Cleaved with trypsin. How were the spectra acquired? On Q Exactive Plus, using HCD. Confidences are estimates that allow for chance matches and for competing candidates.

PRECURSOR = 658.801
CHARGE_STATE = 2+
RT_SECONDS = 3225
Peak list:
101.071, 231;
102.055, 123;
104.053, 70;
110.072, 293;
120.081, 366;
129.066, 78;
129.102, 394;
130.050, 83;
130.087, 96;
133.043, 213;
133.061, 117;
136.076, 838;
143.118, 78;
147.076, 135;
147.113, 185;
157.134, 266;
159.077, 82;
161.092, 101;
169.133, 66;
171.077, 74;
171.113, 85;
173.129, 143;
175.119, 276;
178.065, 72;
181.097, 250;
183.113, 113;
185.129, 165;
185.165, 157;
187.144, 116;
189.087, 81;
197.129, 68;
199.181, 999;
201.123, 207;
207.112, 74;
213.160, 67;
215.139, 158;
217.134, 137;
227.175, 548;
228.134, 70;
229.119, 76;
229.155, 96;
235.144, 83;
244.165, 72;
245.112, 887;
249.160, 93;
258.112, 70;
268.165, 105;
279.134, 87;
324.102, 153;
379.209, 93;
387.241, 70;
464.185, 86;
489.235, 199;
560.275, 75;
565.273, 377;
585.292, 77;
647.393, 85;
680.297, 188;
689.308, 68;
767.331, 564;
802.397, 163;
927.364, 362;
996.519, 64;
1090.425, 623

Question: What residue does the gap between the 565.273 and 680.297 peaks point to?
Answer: The gap comes to 115.024. The residue that fits is asparagine (N) with deamidation, residue mass 115.027.

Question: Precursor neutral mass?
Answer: Subtract 1.00728 from the m/z and multiply the result by 2: 1315.587 Da.

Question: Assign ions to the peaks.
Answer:
102.055,immonium E
120.081,immonium F
133.043,immonium C(cam)
136.076,immonium Y
175.119,y1
199.181,a2
227.175,b2
324.102,internal-YC[+57.0215]
379.209,y3
464.185,y8^2
565.273,y5
680.297,y6
767.331,y7
927.364,y8
1090.425,y9

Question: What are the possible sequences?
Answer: IIYC[+57.0215]SN[+0.9840]GEFGR
Confidence in the match: very high, 99%

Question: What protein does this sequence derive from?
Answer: Leucine-rich repeat protein 1 virus receptor protein (GL50803_005795, A8BGG4, Giardia intestinalis), residues 671 to 681.